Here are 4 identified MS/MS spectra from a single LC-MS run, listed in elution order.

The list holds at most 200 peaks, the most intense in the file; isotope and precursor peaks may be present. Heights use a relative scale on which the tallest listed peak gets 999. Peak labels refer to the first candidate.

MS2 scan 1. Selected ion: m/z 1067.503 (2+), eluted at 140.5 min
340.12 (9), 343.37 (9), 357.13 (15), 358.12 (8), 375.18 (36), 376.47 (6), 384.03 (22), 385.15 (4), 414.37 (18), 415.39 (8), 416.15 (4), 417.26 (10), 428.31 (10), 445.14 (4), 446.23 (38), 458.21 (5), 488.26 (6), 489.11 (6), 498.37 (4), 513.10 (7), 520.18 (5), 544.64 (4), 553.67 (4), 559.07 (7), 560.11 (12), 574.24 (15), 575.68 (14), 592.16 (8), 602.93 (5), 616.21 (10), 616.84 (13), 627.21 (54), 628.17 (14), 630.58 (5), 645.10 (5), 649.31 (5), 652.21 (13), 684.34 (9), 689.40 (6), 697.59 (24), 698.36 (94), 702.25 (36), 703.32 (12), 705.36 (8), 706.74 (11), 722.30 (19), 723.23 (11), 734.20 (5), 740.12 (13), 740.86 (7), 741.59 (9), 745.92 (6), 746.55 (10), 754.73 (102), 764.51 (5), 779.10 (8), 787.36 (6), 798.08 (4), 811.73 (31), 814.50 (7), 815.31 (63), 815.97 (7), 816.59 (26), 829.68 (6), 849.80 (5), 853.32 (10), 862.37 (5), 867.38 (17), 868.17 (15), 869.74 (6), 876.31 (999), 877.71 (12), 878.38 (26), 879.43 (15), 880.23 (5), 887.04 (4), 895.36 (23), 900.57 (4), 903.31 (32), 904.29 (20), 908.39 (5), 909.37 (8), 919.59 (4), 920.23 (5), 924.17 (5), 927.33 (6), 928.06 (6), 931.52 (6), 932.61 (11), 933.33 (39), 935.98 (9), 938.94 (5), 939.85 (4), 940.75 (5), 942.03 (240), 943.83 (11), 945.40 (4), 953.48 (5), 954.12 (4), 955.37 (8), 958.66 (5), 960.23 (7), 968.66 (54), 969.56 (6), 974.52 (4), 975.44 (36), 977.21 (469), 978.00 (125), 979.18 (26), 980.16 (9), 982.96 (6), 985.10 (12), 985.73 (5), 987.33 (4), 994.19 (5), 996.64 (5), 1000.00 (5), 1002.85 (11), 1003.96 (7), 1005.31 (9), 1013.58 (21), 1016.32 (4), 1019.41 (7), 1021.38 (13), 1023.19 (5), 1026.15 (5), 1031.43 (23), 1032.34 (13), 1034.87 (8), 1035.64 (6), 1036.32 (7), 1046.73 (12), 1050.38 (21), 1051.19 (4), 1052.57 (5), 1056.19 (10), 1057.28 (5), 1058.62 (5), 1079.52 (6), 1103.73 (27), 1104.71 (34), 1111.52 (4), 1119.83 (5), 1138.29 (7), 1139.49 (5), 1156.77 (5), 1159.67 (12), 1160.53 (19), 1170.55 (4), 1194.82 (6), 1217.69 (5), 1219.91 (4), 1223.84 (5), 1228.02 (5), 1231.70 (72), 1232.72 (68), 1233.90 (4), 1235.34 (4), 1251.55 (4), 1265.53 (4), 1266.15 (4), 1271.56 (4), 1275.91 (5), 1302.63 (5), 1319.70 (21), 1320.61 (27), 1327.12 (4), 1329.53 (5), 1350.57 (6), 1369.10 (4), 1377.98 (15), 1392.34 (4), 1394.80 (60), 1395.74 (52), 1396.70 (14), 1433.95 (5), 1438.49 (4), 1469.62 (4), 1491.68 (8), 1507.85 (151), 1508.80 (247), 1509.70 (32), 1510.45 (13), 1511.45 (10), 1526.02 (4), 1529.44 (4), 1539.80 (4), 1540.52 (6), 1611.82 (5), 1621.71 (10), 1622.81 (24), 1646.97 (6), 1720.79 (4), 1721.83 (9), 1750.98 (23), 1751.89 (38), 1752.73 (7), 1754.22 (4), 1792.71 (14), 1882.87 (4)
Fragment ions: 384.03 [y3 +MAY], 627.21 [y5 +NE], 903.31 [y7 +YI], 1031.43 [y8 +Q], 1319.70 [y10 +C[+57.0215]Q], 702.25 [b4], 815.31 [b5 +L], 975.44 [b6 +C[+57.0215]], 1103.73 [b7 +Q], 1231.70 [b8 +Q], 1394.80 [b9 +Y], 1507.85 [b10 +I], 1750.98 [b12 +NE], 1013.58 [y8-H2O], 385.15 [y3 isotope], 628.17 [y5 isotope], 703.32 [b4 isotope], 904.29 [y7 isotope], 1032.34 [y8 isotope], 1232.72 [b8 isotope], 1395.74 [b9 isotope]
Peptide: [+229.1629]-LAC[+57.0215]QLC[+57.0215]QQYINEMAY
Confidence: fairly high, 90%
Formula: C89[13C]4H145N22[15N]O28S3; Source protein: T-complex protein 1 subunit eta (PAPYR_10108, A0ABQ8U6R9); Position in protein: 105-119; Peptide ends: one end was not made by the enzyme

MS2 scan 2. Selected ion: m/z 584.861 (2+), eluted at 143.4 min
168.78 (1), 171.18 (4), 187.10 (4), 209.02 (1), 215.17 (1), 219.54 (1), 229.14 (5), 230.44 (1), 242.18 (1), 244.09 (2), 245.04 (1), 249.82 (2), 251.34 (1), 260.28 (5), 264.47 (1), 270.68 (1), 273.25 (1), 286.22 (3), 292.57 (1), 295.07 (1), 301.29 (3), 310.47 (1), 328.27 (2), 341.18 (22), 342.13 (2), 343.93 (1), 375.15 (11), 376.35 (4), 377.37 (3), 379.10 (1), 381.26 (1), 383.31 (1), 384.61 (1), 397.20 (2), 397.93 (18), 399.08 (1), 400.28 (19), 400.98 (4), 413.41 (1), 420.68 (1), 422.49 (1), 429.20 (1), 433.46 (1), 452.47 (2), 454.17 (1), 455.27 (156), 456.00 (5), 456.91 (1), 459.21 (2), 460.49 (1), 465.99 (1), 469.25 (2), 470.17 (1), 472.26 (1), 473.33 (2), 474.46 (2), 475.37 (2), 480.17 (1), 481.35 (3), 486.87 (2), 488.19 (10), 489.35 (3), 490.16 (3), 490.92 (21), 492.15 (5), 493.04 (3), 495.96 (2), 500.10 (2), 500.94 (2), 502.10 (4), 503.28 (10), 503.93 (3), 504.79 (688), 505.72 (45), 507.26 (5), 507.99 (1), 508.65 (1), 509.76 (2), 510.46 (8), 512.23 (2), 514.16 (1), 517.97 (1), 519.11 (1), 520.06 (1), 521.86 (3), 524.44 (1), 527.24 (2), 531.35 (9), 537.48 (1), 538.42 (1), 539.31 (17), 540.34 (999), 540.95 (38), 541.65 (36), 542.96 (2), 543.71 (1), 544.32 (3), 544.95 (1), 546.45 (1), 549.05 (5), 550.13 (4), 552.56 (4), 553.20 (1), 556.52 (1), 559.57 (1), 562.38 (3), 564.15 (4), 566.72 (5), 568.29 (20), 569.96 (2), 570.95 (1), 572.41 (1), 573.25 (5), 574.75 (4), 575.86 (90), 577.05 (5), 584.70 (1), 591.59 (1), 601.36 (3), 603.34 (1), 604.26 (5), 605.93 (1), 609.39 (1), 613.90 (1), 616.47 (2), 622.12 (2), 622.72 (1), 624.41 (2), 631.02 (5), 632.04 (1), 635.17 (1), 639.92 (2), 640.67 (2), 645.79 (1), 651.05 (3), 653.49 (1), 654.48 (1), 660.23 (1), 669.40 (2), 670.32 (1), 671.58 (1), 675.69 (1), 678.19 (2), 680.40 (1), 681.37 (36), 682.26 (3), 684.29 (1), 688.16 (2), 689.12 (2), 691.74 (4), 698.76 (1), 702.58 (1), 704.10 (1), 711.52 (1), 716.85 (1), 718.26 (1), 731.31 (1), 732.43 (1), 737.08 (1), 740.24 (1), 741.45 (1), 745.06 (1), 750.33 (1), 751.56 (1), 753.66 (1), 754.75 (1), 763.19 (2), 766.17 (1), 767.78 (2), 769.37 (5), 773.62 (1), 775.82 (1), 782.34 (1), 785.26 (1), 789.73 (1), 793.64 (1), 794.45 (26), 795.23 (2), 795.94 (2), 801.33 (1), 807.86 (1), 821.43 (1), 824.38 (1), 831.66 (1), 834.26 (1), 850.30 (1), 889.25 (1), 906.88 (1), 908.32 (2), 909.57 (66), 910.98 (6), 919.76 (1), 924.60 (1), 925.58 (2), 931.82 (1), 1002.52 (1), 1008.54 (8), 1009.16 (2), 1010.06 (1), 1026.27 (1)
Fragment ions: 681.37 [b5], 794.45 [b6 +L], 909.57 [b7 +D], 540.34 [a4], 575.86 [precursor-H2O++], 682.26 [b5 isotope]
Peptide: [+229.1629]-AVPAILDVAA
Confidence: fairly high, 90%
Formula: C51[13C]4H94N11[15N]O15; Source protein: Phosphoglycerate dehydrogenase (PAPYR_6384, A0ABQ8UHT1); Position in protein: 211-220; Peptide ends: one end was not made by the enzyme

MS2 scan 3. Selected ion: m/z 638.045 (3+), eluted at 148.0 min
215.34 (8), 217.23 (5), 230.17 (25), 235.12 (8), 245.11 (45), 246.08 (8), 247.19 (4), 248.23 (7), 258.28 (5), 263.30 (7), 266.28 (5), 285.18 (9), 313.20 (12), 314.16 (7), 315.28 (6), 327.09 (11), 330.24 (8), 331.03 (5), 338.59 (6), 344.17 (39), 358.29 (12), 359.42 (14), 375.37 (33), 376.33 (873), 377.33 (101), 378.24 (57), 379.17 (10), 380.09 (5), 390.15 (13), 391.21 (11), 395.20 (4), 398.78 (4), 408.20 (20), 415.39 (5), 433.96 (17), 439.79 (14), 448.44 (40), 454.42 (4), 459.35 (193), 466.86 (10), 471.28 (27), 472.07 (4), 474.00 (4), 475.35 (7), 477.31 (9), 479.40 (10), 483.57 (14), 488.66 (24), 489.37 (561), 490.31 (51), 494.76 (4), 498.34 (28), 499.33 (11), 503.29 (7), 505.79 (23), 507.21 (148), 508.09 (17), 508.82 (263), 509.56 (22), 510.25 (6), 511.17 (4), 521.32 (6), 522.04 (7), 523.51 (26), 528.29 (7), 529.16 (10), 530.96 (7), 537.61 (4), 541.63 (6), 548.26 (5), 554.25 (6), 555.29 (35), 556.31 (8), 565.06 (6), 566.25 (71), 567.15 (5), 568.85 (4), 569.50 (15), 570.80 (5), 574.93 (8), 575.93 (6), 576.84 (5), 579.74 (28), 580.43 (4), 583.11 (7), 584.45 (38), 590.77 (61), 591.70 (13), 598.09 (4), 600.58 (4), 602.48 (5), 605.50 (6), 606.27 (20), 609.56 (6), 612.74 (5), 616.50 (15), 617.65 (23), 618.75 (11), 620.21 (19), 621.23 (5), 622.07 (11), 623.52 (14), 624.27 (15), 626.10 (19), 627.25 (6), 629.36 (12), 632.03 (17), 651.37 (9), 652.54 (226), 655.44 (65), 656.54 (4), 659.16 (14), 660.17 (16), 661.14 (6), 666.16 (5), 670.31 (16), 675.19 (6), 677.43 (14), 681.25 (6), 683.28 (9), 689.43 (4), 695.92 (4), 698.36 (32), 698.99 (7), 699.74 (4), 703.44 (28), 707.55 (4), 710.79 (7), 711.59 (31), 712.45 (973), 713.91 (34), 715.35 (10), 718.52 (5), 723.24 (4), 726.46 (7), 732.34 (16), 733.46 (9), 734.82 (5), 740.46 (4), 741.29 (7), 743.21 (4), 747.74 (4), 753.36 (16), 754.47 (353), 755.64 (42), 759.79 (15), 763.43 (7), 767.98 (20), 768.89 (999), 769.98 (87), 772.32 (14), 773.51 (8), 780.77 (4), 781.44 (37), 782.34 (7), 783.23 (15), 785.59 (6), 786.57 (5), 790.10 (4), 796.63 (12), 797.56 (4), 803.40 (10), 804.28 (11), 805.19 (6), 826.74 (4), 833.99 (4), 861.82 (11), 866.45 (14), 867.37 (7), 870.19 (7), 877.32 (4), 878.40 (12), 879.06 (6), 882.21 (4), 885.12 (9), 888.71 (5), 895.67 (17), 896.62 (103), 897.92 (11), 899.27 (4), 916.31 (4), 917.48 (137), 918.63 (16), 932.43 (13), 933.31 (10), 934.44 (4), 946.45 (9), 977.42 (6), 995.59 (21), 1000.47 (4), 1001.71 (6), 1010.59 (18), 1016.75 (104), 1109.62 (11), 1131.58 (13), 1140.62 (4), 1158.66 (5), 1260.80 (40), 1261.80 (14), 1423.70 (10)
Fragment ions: 376.33 [y1 +K[+229.1629]], 489.37 [y2 +L], 652.54 [y3 +Y], 781.44 [y4 +E], 896.62 [y5 +D], 995.59 [y6 +V], 498.34 [y6++], 579.74 [y7++ +Y], 471.28 [b2 +[+229.1629]-QL], 584.45 [b3 +I], 655.44 [b4 +A], 754.47 [b5 +V], 917.48 [b6 +Y], 459.35 [b6++], 1016.75 [b7 +V], 508.82 [b7++], 1260.80 [b9 +DE], 712.45 [b10++ +Y], 768.89 [b11++ +L], 703.44 [b10-H2O++], 377.33 [y1 isotope], 490.31 [y2 isotope], 656.54 [b4 isotope], 755.64 [b5 isotope], 782.34 [y4 isotope], 918.63 [b6 isotope], 1261.80 [b9 isotope]
Peptide: [+229.1629]-QLIAVYVDEYLK[+229.1629]
Confidence: high, 99%
Formula: C85[13C]8H148N16[15N]2O24; Source protein: Cullin 1 (PAPYR_2292, A0ABQ8UQZ9); Position in protein: 434-445; Peptide ends: one end was not made by the enzyme

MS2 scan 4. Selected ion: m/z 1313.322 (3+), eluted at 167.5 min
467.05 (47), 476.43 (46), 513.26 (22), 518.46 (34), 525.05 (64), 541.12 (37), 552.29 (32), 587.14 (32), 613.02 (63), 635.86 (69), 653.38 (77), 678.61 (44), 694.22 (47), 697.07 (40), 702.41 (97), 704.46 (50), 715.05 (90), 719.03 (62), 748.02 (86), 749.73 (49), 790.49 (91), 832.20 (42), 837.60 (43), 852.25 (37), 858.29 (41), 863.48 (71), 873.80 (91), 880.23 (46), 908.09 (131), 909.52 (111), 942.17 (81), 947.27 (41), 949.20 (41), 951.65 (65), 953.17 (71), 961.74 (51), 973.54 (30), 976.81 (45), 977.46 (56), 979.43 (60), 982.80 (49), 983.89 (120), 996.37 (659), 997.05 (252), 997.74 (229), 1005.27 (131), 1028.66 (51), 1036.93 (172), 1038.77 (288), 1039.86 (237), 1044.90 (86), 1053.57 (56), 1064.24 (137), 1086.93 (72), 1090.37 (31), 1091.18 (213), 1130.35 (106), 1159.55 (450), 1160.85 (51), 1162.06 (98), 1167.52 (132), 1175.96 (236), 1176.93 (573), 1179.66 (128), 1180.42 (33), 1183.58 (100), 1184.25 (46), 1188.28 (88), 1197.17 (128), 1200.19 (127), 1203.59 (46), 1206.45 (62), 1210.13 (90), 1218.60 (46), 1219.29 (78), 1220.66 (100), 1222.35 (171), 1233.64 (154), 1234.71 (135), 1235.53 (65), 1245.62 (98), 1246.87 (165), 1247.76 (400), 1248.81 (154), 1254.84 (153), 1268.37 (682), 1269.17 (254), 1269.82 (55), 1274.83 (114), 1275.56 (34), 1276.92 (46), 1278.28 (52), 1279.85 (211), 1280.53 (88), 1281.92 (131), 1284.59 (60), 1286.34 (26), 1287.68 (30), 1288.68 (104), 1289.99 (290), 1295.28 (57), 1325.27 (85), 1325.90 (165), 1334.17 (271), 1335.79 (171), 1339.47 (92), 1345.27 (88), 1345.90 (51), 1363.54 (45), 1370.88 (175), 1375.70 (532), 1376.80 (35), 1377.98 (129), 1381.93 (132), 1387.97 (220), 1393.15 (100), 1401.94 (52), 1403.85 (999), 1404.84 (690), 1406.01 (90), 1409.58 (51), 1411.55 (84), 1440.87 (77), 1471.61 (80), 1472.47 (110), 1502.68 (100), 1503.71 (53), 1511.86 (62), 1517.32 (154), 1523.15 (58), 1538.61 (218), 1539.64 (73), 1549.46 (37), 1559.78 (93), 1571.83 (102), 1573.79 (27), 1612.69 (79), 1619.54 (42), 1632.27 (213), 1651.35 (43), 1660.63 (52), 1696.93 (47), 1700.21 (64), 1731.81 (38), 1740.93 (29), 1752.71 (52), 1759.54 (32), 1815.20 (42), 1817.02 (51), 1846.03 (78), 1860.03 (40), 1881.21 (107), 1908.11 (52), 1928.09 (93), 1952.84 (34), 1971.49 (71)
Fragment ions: 513.26 [y5], 996.37 [y10], 1159.55 [y11 +Y], 1288.68 [y12 +E], 1387.97 [y13 +V], 1502.68 [y14 +D], 1183.58 [y21++], 1219.29 [y22++ +A], 1381.93 [y25++ +EVP], 863.48 [b5], 976.81 [b6 +L], 1403.85 [b10], 1815.20 [b14], 1928.09 [b15 +I], 1325.27 [b21++], 1370.88 [y13-NH3], 1472.47 [y27-H2O++], 1740.93 [b13-NH3], 1571.83 [b12 or y15-H2O], 1404.84 [b10 isotope], 1503.71 [y14 isotope]
Peptide: [+229.1629]-QYNLDLAQEVPAWGIEYQSDVEYPALSDLGPAR picked at isotope +1
Confidence: fairly high, 85%
Other candidates: other (very low, 15%)
Formula: C175[13C]4H267N42[15N]O57; Source protein: Smpdl3a protein (PAPYR_9755, A0ABQ8U7H0); Position in protein: 364-396

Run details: Organism: Paratrimastix pyriformis. The sample: material: cells; tmt channels: differential centrifugation subcellular fractions (LOPIT). Protein digestion was performed with trypsin. Instrument: Orbitrap Fusion (fragmentation by CID). Low-resolution MS/MS; allow 0.5 m/z on fragment masses.